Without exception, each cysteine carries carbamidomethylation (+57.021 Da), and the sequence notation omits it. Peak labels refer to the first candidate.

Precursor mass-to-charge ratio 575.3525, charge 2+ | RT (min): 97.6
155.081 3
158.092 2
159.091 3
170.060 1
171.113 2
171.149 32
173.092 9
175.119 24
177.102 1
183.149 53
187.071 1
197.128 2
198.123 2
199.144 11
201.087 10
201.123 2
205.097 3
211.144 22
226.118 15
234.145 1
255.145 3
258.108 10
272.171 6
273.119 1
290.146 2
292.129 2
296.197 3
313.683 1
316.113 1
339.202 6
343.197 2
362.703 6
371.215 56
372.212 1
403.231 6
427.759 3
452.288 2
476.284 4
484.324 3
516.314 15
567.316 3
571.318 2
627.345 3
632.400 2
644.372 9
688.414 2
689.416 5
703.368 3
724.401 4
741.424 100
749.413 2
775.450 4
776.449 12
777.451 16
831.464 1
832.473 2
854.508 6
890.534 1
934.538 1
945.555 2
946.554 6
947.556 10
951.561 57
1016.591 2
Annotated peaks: [(741.42, "y6"), (951.56, "y8"), (371.22, "y6^2"), (183.15, "internal PL-28"), (171.15, "a2"), (175.12, "y1"), (211.14, "internal PL"), (516.31, "y4"), (226.12, "internal PQ"), (199.14, "b2"), (644.37, "y5"), (362.70, "y6-17^2"), (339.20, "internal LPQ"), (854.51, "y7"), (403.23, "y3"), (476.28, "y8^2"), (724.40, "y6-17"), (427.76, "y7^2"), (567.32, "internal PQILD"), (627.35, "y5-17"), (296.20, "b3"), (290.15, "y2"), (198.12, "internal PQ-28"), (158.09, "y1-17"), (197.13, "internal VP"), (452.29, "internal LPQI"), (273.12, "y2-17"), (934.54, "y8-17"), (313.68, "y5-18^2")]
Putative peptide: VVPLPQILDR
Reliability: confident
Modifications: none
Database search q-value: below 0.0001
Protein match: Phospholipase, patatin-like family (SPO2064, Q5LRR1)
Residues whose order the peaks leave open: none

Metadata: The study covers Alteromonas macleodii and Ruegeria pomeroyi DSS-3. The sample: strain: DSS-3; material: cells; medium: glucose + acetate. Protein digestion was performed with trypsin. Data acquired on Orbitrap Fusion.